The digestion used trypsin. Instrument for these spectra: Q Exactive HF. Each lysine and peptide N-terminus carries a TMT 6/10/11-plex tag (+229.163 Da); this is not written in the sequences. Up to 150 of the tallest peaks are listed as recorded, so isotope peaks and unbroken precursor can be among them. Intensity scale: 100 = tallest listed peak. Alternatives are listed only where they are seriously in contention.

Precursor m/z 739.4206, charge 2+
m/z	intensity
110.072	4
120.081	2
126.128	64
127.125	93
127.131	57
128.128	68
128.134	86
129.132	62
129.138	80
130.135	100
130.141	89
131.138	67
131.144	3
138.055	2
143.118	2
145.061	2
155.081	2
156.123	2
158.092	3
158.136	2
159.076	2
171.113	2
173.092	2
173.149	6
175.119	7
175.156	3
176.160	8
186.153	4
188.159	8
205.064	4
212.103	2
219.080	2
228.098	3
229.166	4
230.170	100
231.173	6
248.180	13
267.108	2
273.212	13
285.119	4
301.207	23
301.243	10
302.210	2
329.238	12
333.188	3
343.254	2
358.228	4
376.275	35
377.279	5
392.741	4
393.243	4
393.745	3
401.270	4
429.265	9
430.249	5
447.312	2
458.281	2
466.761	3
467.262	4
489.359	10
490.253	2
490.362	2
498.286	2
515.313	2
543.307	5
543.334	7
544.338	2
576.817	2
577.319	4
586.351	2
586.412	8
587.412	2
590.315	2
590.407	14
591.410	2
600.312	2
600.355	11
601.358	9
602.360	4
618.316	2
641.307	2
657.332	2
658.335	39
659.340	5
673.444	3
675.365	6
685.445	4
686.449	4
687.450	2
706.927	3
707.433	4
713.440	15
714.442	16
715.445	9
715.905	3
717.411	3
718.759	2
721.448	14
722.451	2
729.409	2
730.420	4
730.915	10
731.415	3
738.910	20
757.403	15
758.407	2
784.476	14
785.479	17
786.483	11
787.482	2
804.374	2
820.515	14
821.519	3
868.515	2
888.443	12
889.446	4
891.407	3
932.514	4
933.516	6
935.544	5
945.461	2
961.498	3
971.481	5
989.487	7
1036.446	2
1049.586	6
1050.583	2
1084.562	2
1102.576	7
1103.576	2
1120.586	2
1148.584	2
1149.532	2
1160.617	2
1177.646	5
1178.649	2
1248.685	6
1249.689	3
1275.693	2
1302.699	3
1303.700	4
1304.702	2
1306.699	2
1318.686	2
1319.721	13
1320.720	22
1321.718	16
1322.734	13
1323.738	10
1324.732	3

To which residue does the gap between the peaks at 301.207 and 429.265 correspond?
Gap 128.058: glutamine (Q), residue mass 128.059.

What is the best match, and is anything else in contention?
AQNDVMTLK, 99%

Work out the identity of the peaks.
376.275 y1 | 489.359 y2 | 590.407 y3 | 721.448 y4 | 820.515 y5 | 935.544 y6 | 1049.586 y7 | 1177.646 y8 | 301.207 b1 | 429.265 b2 | 543.307 b3 | 658.335 b4 | 757.403 b5 | 888.443 b6 | 989.487 b7 | 1102.576 b8 | 1160.617 y8-NH3 | 641.307 b4-NH3 | 971.481 b7-H2O | 1084.562 b8-H2O | 273.212 a1 | 401.270 a2 | 515.313 a3 | 729.409 a5 | 961.498 a7 | 730.420 parent-H2O^2 | 730.915 parent-NH3^2 | 230.170 tag ion | 126.128 tag reporter | 127.125 tag reporter | 127.131 tag reporter | 128.128 tag reporter | 128.134 tag reporter | 129.132 tag reporter | 129.138 tag reporter | 130.135 tag reporter | 130.141 tag reporter | 131.138 tag reporter | 131.144 tag reporter | 231.173 tag ion iso1 | 302.210 b1 iso1 | 377.279 y1 iso1 | 490.362 y2 iso1 | 591.410 y3 iso1 | 659.340 b4 iso1 | 722.451 y4 iso1 | 731.415 parent-NH3^2 iso1 | 758.407 b5 iso1 | 821.519 y5 iso1 | 889.446 b6 iso1 | 1050.583 y7 iso1 | 1103.576 b8 iso1 | 1178.649 y8 iso1

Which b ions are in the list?
b1, b2, b3, b4, b5, b6, b7 and b8.

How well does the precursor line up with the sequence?
The m/z calculates to 739.4261, so the error is -7.4 ppm.